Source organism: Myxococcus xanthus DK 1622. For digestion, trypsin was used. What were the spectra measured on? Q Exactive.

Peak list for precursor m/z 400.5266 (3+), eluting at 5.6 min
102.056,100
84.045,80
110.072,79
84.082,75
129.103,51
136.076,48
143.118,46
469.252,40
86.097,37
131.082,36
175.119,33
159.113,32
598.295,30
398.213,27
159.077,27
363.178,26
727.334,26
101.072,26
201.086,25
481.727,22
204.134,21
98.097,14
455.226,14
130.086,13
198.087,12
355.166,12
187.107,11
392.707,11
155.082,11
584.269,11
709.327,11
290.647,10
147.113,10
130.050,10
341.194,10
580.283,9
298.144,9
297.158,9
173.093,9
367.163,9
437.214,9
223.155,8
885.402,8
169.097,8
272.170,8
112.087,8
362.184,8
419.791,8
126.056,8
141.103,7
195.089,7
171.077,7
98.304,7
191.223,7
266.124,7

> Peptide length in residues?
Length: 12 residues.

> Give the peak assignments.
y1 +K (147.113), y2 +G (204.134), y3 +H (341.194), y4 +G (398.213), y5 +A (469.252), y6 +E (598.295), y7 +E (727.334), y9 +SA (885.402), y1-H2O (129.103), y1-NH3 (130.086), y2-NH3 (187.107), y6-H2O (580.283), y6-H2O²⁺ (290.647), y7-H2O (709.327), y7-H2O²⁺ (355.166), b2-H2O (198.087), b3-H2O (297.158), b3-NH3 (298.144), b5-H2O (455.226), b6-H2O (584.269), a1 (101.072), int. AGH (266.124), immonium E-H2O (84.045), immonium K-NH3 (84.082), immonium E (102.056), immonium H (110.072)

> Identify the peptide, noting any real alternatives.
QSVSAEEAGHGK - 99%

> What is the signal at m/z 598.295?
Peak at m/z 598.295, assigned y6: the last 6 residues (EAGHGK), charge 1+.

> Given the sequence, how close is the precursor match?
Since the calculated m/z is 400.5266, the error works out to +0.1 ppm.

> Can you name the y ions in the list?
y1, y2, y3, y4, y5, y6, y7 and y9.